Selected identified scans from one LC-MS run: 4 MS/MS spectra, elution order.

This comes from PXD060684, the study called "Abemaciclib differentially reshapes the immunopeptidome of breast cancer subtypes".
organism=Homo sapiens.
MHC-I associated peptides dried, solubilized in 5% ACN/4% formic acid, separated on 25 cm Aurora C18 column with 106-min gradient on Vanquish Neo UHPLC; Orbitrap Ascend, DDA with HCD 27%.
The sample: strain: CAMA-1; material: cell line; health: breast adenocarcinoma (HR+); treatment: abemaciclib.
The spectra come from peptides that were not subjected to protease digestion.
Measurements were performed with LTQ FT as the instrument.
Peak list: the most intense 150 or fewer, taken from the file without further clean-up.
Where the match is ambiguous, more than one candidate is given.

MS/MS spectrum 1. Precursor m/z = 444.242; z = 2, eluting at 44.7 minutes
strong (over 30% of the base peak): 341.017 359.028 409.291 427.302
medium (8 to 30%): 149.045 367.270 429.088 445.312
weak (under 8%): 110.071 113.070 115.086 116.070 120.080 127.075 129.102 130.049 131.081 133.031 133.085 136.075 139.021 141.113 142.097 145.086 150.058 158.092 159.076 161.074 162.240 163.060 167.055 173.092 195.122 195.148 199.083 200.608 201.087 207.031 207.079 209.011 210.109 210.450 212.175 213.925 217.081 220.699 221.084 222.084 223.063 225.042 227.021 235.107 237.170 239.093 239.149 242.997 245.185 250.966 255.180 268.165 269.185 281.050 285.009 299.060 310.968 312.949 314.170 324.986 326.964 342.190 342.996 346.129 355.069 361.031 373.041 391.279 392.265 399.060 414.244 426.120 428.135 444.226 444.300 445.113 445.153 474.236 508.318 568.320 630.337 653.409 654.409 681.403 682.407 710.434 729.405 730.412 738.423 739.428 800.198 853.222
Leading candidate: GTVRPGLGM
Estimated confidence: fairly high, 90%
PTMs: none | Formula: C37H66N12O11S | Protein: All-trans-retinol 13,14-reductase (RETSAT, Q6NUM9) | Neutral mass: 886.469 Da | Residues the ladder does not order: G1-T2, P5-G6
Fragment matches: 150.058 -> y1, 207.079 -> y2, 474.236 -> y5, 630.337 -> y6, 729.405 -> y7, 159.076 -> b2, 414.244 -> b4, 568.320 -> b6, 681.403 -> b7, 738.423 -> b8, 131.081 -> a2, 653.409 -> a7, 654.409 -> a7 iso1, 682.407 -> b7 iso1, 730.412 -> y7 iso1, 739.428 -> b8 iso1

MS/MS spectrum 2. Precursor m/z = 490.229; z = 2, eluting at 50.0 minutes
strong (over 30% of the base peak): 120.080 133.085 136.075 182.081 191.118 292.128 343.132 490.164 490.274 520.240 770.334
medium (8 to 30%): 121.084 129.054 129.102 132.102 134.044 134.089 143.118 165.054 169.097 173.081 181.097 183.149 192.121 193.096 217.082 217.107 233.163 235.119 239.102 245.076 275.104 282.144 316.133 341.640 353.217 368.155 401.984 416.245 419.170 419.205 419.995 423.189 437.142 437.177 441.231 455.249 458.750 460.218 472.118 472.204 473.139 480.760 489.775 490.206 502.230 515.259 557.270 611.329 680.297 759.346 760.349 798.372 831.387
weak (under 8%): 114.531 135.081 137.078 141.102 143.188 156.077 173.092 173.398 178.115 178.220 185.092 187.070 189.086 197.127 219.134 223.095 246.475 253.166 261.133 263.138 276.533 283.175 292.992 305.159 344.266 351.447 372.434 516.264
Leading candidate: YQPAPPSGY
Estimated confidence: high, 99%
PTMs: none | Formula: C46H62N10O14 | Protein: Polyadenylate-binding protein 1 (PABPC1, P11940) | Neutral mass: 978.443 Da | Residues the ladder does not order: Y1-Q2, P3-A4, P6-S7
Fragment matches: 182.081 -> y1, 239.102 -> y2, 423.189 -> y4, 520.240 -> y5, 292.128 -> b2, 460.218 -> b4, 557.270 -> b5, 798.372 -> b8, 502.230 -> y5-H2O, 275.104 -> b2-NH3, 282.144 -> internal PPS, 136.075 -> imm(Y), 137.078 -> imm(Y) iso1

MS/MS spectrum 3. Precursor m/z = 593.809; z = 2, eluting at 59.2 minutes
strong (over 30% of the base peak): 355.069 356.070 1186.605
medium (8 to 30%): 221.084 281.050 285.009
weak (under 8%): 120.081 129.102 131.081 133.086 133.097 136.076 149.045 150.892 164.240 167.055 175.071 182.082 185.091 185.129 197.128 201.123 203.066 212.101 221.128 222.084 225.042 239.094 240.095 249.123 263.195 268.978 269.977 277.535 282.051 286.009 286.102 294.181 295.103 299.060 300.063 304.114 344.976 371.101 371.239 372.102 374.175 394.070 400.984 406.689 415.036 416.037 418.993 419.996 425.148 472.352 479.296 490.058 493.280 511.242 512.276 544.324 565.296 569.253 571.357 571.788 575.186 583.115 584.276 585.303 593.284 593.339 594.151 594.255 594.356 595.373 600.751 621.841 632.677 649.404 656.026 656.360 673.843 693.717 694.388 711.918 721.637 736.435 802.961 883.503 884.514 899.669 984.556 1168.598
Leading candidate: SDTFSGIGKKF
Estimated confidence: fairly high, 90%
PTMs: none | Formula: C54H83N13O17 | Protein: Adipogenesis regulatory factor (ADIRF, Q15847) | Neutral mass: 1185.603 Da | Residues the ladder does not order: S1-D2, G6-I7, G8-K9, K10-F11
Fragment matches: 294.181 -> y2, 479.296 -> y4, 649.404 -> y6, 736.435 -> y7, 883.503 -> y8, 984.556 -> y9, 203.066 -> b2, 304.114 -> b3, 286.102 -> b3-H2O, 175.071 -> a2, 1186.605 -> p, 120.081 -> imm(F), 884.514 -> y8 iso1

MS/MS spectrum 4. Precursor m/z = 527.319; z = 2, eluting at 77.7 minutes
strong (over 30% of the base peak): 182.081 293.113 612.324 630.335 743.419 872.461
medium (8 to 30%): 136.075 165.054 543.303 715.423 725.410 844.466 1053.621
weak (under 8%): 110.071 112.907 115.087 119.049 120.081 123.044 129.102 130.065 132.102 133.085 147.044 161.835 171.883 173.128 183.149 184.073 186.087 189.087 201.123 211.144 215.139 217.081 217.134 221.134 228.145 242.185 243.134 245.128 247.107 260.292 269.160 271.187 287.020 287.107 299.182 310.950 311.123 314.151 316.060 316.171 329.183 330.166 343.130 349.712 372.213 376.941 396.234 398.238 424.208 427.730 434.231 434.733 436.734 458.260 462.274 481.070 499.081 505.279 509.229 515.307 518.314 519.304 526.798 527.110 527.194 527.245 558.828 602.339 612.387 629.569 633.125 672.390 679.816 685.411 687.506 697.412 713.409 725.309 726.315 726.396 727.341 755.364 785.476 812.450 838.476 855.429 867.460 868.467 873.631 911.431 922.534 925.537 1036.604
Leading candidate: KITDTLIHL
Estimated confidence: fairly high, 90%
PTMs: none | Formula: C48H84N12O14 | Protein: Estrogen receptor (ESR1, P03372) | Neutral mass: 1052.623 Da | Residues the ladder does not order: T3-D4, T5-L6
Fragment matches: 132.102 -> y1, 269.160 -> y2, 812.450 -> y7, 925.537 -> y8, 242.185 -> b2, 458.260 -> b4, 672.390 -> b6, 785.476 -> b7, 922.534 -> b8, 518.314 -> p-H2O^2, 110.071 -> imm(H)